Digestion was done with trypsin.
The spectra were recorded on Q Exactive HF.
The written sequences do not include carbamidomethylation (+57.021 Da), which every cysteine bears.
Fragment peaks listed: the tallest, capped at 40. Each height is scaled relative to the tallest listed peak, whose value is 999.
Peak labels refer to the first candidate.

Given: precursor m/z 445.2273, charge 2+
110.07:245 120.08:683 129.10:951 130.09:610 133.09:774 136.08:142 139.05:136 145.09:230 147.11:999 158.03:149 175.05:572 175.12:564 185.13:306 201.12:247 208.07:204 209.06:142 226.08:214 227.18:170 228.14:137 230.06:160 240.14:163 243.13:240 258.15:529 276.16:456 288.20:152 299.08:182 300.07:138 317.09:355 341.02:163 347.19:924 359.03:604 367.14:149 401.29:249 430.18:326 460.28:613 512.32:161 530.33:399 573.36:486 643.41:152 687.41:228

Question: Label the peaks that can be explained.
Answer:
m/z 147.11: y(1)
m/z 129.10: y(1)-H2O
m/z 347.19: y(3)
m/z 460.28: y(4)
m/z 130.09: y(1)-NH3
m/z 175.05: a(1)
m/z 258.15: y(2)-H2O
m/z 573.36: y(5)
m/z 276.16: y(2)
m/z 317.09: b(2)
m/z 430.18: b(3)
m/z 185.13: int(LA)
m/z 687.41: y(6)
m/z 299.08: b(2)-H2O
m/z 227.18: int(LL)
m/z 300.07: b(2)-NH3
m/z 228.14: int(NL)

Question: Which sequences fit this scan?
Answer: (+42.01)-CNLLAEK
Conf.: 90%

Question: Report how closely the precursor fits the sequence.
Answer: The calculated m/z comes out at 445.2260, for an error of +2.9 ppm.

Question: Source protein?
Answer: Alpha-2-HS-glycoprotein (AHSG, P02765), residues 219 to 225; number of other genes with the same peptide: 1.